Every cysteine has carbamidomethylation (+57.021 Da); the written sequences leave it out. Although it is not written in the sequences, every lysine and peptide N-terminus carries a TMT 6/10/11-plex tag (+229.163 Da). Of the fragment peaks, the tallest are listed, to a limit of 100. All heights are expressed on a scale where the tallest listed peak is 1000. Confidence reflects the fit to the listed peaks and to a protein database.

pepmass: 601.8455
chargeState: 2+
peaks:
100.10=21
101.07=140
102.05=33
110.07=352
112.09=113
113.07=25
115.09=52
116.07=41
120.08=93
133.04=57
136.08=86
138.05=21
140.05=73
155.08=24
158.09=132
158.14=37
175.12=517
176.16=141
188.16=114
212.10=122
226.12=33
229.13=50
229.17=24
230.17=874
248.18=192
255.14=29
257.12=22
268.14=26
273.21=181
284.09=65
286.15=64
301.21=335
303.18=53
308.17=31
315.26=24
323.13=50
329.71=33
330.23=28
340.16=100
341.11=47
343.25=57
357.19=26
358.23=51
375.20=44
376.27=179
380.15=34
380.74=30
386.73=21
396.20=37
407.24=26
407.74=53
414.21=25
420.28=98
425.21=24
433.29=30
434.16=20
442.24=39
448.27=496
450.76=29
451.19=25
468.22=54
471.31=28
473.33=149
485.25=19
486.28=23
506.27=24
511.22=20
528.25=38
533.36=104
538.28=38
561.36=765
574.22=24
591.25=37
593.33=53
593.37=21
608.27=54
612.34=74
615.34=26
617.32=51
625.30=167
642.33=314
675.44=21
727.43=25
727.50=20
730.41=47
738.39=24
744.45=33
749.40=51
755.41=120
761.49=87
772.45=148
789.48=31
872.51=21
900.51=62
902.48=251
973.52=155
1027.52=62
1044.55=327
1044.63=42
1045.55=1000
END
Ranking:
#1 AFLPNQQR (prob. 0.99)
Molecular formula: C51[13C]4H88N15[15N]O14
Intensity explained: 52%
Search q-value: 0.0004
Protein match: non-specific serine/threonine protein kinase (NEMVEDRAFT_v1g60102, A7RN75)
Order not shown by the fragments: P4-N5
Peak assignments: 175.12 y1; 303.18 y2; 642.33 y5; 755.41 y6; 902.48 y7; 301.21 b1; 448.27 b2; 561.36 b3; 772.45 b5; 900.51 b6; 158.09 y1-NH3; 286.15 y2-NH3; 414.21 y3-NH3; 528.25 y4-NH3; 625.30 y5-NH3; 738.39 y6-NH3; 273.21 a1; 420.28 a2; 533.36 a3; 744.45 a5; 872.51 a6; 593.33 precursor-NH3++; 340.16 internal PNQ; 468.22 internal PNQQ; 101.07 imm. Q; 112.09 imm. R-NH3; 120.08 imm. F; 230.17 tag ion

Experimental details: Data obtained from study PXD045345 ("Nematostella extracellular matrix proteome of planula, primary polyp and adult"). The sample was obtained from Nematostella vectensis. Recorded for this sample: material: decellularized mesoglea (extracellular matrix). Proteolysis was carried out with trypsin. Data were collected on Q Exactive.